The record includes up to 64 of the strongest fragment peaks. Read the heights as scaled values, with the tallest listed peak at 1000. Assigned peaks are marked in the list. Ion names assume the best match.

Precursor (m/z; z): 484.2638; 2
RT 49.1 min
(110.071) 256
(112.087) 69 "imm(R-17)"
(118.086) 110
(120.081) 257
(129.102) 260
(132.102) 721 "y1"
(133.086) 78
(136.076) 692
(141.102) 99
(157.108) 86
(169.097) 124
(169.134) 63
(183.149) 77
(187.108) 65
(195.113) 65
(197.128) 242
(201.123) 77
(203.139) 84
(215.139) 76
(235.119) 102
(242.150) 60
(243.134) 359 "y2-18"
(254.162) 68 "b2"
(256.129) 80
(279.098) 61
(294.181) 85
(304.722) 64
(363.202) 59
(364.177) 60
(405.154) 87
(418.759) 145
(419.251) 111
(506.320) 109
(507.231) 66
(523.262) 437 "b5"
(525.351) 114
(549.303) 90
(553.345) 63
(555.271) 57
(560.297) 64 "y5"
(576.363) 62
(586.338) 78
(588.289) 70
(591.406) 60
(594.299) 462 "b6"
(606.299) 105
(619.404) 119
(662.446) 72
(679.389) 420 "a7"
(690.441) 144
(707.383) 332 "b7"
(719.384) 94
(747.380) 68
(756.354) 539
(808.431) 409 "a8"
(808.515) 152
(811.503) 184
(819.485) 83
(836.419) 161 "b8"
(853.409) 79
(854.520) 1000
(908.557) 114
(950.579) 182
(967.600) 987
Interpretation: RPPGDALEL (very strong, 98%)
Mods: none; Formula: C42H70N12O14; Precursor mass error: -0.4 ppm; Share of listed intensity explained: 30%; Bond coverage: 6 of 8; Protein match: Ankyrin repeat and SAM domain-containing protein 3 (ANKS3, Q6ZW76); Organism: Homo sapiens; Order not shown by the fragments: R1-P2, P3-G4

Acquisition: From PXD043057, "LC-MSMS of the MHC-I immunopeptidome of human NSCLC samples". The sample under study is from Homo sapiens. Recorded for this sample: material: lung tumor tissue; clinical group: non-small cell lung carcinoma; extract: MHC class I immunoprecipitation (W6/32), eluted peptides. Enzyme field: none; sample not digested. MS instrument: orbitrap.